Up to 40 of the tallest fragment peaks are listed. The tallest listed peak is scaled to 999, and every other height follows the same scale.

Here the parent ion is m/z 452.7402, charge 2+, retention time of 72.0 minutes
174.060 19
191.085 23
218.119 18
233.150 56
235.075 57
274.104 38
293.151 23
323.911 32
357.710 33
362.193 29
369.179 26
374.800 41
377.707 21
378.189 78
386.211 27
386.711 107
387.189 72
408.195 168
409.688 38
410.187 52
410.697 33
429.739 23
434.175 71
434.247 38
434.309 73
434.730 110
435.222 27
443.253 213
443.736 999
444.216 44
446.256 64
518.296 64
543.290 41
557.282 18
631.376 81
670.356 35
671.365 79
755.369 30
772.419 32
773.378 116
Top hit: DGTLRTEL, weak, 55%; alternatively DGTLRETL, very weak, 15%
Fragment ions (best match): [(274.104, "b3"), (357.710, "y6-H2O++"), (362.193, "y3"), (369.179, "b4-H2O"), (378.189, "b7-H2O++"), (386.711, "y7-NH3++"), (387.189, "b4"), (443.736, "precursor-H2O++"), (518.296, "y4"), (543.290, "b5"), (631.376, "y5"), (755.369, "b7-H2O"), (772.419, "y7-NH3"), (773.378, "b7")]

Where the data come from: Species of origin: Homo sapiens. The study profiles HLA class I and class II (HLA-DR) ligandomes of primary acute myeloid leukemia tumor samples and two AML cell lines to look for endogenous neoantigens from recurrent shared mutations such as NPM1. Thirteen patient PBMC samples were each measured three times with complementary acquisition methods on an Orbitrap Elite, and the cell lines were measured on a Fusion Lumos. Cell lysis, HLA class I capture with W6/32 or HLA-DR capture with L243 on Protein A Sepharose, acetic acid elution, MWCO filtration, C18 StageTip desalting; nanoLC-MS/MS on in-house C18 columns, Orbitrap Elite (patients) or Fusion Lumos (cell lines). Sample details: material: peripheral blood mononuclear cells; clinical group: acute myeloid leukemia; extract: HLA-bound peptides (immunoprecipitation). Enzyme: none (no digestion step). Fragment ions were generated by CID.